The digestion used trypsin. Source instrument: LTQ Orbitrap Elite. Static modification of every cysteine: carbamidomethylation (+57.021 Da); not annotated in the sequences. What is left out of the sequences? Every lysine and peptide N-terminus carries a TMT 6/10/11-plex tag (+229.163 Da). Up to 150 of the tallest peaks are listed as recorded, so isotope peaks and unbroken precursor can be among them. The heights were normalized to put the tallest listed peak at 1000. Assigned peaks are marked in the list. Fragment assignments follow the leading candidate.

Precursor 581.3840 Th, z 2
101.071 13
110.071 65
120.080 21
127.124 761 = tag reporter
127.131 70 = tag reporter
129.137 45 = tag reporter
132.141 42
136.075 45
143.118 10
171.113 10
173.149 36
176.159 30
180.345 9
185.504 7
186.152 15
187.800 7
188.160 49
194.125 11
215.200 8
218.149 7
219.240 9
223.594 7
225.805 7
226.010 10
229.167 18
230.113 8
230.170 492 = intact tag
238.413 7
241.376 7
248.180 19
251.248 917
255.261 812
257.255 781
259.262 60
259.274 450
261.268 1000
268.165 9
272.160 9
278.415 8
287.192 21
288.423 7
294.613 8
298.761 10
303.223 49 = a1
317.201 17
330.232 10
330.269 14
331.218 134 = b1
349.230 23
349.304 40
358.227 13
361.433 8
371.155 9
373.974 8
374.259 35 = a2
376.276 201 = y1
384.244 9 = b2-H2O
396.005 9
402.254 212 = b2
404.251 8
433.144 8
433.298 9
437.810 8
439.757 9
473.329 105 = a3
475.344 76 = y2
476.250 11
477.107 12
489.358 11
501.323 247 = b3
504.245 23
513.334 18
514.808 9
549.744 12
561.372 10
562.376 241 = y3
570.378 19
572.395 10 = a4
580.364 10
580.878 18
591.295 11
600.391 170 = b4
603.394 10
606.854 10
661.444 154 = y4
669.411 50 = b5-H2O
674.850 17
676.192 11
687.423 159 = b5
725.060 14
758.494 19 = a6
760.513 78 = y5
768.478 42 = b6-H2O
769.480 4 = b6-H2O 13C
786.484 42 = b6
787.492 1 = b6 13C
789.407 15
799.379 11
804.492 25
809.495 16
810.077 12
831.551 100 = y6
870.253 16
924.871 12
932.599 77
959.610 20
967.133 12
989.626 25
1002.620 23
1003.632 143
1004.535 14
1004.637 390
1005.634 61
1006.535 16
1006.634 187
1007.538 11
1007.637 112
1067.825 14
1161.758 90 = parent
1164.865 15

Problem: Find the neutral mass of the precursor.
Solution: By the relation M = (m/z − 1.00728) × 2, M is 1160.753 Da.

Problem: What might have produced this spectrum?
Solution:
- TAVVSVK (prob. 0.99)

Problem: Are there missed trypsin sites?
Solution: No missed sites.